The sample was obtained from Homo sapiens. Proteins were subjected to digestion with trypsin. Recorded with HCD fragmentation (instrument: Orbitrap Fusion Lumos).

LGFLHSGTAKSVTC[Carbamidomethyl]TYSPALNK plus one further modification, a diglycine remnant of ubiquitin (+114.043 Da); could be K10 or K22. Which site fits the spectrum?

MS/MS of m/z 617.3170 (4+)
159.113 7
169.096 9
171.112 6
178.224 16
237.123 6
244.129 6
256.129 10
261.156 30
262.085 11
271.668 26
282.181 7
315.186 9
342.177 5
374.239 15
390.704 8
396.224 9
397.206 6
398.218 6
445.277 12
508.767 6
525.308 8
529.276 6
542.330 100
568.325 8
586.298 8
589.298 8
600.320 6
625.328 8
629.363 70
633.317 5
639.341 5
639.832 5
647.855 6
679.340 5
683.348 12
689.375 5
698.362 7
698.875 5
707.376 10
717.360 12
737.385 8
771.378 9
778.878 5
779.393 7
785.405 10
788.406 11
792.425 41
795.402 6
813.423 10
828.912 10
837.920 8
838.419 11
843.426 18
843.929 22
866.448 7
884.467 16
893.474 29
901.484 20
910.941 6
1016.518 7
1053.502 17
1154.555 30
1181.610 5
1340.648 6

With the modification on K10 there is a fit to y5 at 542.330, y6 at 629.363 and y7 at 792.425; with it on K22 there is not. With the modification at K10, the peptide reads LGFLHSGTAK[GG]SVTC[Carbamidomethyl]TYSPALNK.

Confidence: very high, 99%
Peaks accounted for: {"169.10": "int PA", "171.11": "b2", "244.13": "y2-NH3", "256.13": "int SPA", "261.16": "y2", "262.09": "int TC[Carbamidomethyl]", "271.67": "y5(2+)", "282.18": "int PAL", "315.19": "y6(2+)", "374.24": "y3", "396.22": "int PALN", "398.22": "int FLH", "445.28": "y4", "525.31": "y5-NH3", "542.33": "y5", "568.33": "b5", "629.36": "y6", "647.86": "b12-H2O(2+)", "679.34": "y18(3+)", "698.88": "b13-NH3(2+)", "707.38": "b13(2+)", "778.88": "b14-NH3(2+)", "792.43": "y7", "813.42": "b8", "828.91": "b15-H2O(2+)", "837.92": "b15(2+)", "838.42": "b15(2+) 13C", "866.45": "b9-H2O", "884.47": "b9", "893.47": "y8", "910.94": "b16-NH3(2+)", "1053.50": "y9", "1154.56": "y10", "1340.65": "y12"}